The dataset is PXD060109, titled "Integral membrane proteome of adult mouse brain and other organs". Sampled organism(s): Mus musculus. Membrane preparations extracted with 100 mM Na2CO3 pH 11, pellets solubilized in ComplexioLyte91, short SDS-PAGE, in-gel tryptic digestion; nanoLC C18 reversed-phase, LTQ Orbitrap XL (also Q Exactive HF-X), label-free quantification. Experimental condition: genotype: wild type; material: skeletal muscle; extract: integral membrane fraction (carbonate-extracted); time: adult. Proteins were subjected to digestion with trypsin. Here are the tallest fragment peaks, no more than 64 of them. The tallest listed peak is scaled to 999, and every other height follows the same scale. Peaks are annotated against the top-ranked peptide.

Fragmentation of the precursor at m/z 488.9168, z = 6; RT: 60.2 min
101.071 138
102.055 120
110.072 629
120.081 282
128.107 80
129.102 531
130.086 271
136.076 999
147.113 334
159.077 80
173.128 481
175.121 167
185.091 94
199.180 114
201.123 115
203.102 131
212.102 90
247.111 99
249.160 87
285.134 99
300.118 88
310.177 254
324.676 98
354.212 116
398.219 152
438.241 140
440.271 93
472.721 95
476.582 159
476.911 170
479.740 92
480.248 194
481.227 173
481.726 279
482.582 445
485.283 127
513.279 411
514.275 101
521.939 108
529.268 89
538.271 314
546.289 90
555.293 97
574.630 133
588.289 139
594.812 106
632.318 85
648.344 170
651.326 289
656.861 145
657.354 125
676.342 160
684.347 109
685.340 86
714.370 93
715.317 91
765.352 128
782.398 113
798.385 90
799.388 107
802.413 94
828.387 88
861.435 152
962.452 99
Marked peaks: 101.07 immonium Q, 102.06 immonium E, 110.07 immonium H, 120.08 b2-NH3^2+, 129.10 y1-H2O, 130.09 y1-NH3, 136.08 immonium Y, 147.11 y1, 159.08 internal GT, 173.13 internal TV-CO, 185.09 internal TT-H2O, 201.12 internal TV, 203.10 internal TT, 310.18 y2, 480.25 b8-H2O^2+, 485.28 a4, 513.28 b4, 521.94 y12^3+, 574.63 y14^3+, 648.34 a5, 651.33 y16^3+, 676.34 b5, 684.35 y17^3+, 782.40 y12^2+, 802.41 y6, 861.44 y14^2+
Candidate: VREQYTTVTEGTHIERPENQHIYK
Confidence: 90%
Mods: none; Calculated mass: 2927.4526 Da; Precursor mass error: +1.6 ppm; Matched intensity: 57%; Cleavages seen: 9 of 23; From protein: Gamma-sarcoglycan (Sgcg, P82348); Position in protein: 2-25; Observed mass: 2927.457 Da